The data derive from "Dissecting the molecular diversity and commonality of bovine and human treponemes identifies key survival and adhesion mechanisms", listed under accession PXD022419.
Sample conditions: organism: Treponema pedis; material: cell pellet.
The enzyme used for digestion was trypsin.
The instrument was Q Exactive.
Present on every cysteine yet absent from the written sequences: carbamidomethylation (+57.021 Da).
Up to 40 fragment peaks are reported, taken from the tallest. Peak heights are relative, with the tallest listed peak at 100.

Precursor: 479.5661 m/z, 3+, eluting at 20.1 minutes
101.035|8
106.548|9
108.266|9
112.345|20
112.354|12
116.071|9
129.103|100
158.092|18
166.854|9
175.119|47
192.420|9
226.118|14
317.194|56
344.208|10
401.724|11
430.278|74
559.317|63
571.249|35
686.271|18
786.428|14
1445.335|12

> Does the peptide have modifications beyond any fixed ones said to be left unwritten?
Yes. Modification entry: oxidation on M1.

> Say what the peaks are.
175.119 -> y1 | 317.194 -> y3 | 430.278 -> y4 | 559.317 -> y5 | 344.208 -> y6^2 | 401.724 -> y7^2 | 158.092 -> y1-NH3 | 571.249 -> b5-CH4SO | 686.271 -> b6-CH4SO

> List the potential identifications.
{"M(ox)RESDDKEIAAR": "high, 99%"}